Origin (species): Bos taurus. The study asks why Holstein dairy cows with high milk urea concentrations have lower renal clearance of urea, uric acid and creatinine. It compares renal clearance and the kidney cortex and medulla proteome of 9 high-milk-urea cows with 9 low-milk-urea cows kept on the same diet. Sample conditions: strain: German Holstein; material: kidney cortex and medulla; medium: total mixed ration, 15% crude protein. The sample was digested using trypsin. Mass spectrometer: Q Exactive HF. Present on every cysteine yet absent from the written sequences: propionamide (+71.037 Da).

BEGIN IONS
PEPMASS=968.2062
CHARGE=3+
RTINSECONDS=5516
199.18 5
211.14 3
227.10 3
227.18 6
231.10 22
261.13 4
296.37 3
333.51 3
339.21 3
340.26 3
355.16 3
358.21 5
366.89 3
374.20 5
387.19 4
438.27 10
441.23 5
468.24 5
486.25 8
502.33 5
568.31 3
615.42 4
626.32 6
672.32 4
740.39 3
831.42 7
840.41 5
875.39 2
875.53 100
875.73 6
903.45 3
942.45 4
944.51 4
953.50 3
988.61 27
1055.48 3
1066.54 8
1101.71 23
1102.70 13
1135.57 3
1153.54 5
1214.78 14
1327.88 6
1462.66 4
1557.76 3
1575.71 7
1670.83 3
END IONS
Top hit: GTIDVWWLFDDGGLILLIPYILTLR
Confidence in the match: 90%
Mods: none | Chemical formula: C142H216N30O35 | Precursor error: -2.6 ppm | Matched intensity: 65% | Cleavages seen: 11 of 24 | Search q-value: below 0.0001 | Protein: Solute carrier family 12 member 1 (SLC12A1, A0AAA9RWL3) | Position in protein: 909-933 | Taxon: Bos taurus
Identified fragments:
199.18	int LI-CO
211.14	int IP
227.18	int LI
261.13	int PY
374.20	int IPY
387.19	b4
438.27	y7²⁺
468.24	b5-H2O
486.25	b5
502.33	y4
615.42	y5
672.32	b6
840.41	b7-H2O
875.53	y7
953.50	b8-H2O
988.61	y8
1101.71	y9
1214.78	y10
1327.88	y11
1462.66	b13
1670.83	b15-H2O